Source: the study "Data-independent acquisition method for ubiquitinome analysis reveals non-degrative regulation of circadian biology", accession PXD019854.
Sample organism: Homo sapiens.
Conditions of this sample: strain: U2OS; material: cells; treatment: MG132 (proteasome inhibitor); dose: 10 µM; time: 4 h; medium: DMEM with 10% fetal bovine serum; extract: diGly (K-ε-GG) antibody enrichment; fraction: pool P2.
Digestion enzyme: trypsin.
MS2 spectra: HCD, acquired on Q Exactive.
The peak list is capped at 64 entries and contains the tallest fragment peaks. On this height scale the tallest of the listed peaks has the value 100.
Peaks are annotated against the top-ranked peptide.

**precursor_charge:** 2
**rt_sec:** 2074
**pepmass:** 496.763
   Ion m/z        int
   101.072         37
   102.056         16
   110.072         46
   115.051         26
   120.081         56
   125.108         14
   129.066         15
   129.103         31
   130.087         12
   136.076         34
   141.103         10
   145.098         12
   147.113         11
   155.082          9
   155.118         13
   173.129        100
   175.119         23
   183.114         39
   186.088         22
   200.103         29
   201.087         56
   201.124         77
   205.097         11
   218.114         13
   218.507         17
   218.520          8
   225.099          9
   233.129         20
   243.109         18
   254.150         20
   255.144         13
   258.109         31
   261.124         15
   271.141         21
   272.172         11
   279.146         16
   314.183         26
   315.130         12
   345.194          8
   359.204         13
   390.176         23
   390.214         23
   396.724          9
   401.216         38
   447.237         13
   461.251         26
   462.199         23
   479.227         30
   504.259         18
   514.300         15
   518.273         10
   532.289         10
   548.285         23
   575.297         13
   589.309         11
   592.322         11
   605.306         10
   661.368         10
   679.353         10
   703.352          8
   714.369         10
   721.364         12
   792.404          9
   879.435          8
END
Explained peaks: 101.072 -> Imm-Q; 120.081 -> Imm-F; 173.129 -> a(2)+; 183.114 -> b(2)-H2O+; 200.103 -> y(2)-H2O+; 201.087 -> y(2)-NH3+; 201.124 -> b(2)+; 218.114 -> y(2)+; 243.109 -> int GGQ; 254.150 -> b(3)-H2O+; 258.109 -> y(3)-NH3+; 315.130 -> y(4)-NH3+; 390.176 -> int FGGQ; 401.216 -> int SAK(gg); 447.237 -> int K(gg)FG; 461.251 -> int AK(gg)F; 462.199 -> y(5)-NH3+; 479.227 -> y(5)+; 504.259 -> int K(gg)FGG; 514.300 -> b(4)+; 518.273 -> int AK(gg)FG; 548.285 -> int SAK(gg)F; 661.368 -> b(5)+; 721.364 -> y(6)+; 792.404 -> y(7)+; 879.435 -> y(8)+
Putative IDs:
1) LSAK(gg)FGGQA (prob. 0.99)
Modifications: a diglycine remnant of ubiquitin on K4
Elemental formula: C43H69N13O14
Calculated mass: 991.5087 Da
Matched intensity: 55%
Bond coverage: 6 of 8
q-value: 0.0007
Residues the ladder does not order: Q8-A9